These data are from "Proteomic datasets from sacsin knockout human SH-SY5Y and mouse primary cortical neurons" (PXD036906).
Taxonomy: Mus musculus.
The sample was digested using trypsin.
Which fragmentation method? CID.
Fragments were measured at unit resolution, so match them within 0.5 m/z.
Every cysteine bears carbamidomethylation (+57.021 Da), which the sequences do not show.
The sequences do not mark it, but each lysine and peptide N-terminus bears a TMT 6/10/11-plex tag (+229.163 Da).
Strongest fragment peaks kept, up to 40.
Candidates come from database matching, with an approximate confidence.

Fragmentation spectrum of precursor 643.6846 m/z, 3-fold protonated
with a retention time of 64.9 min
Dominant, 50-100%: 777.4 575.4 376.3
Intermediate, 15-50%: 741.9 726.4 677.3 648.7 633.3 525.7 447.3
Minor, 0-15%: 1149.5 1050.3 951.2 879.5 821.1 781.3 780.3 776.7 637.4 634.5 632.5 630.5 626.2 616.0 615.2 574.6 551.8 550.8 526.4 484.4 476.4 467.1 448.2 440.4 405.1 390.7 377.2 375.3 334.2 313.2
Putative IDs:
  SPASDTYVVFGEAK (confidence 90%)
PTMs: only the fixed ones | Elemental formula: C82[13C]8H139N17[15N]2O27 | Explained intensity: 84% | From protein: NAC-alpha domain-containing protein 1 (Nacad, Q5SWP3) | Protein positions: 1398-1411 | Observed mass: 1928.032 Da | Order not fixed by the main ion series: S1-Y7
Fragment ions: 376.3 (y1); 377.2 (y1 iso1); 390.7 (y5++); 440.4 (y6++); 447.3 (y2); 448.2 (y2 iso1); 476.4 (b7++); 525.7 (b8++); 575.4 (b9++); 633.3 (y4); 634.5 (y4 iso1); 648.7 (b10++); 677.3 (b11++); 741.9 (b12++); 777.4 (b13++); 780.3 (y5); 781.3 (y5 iso1); 879.5 (y6); 951.2 (b7); 1050.3 (b8); 1149.5 (b9)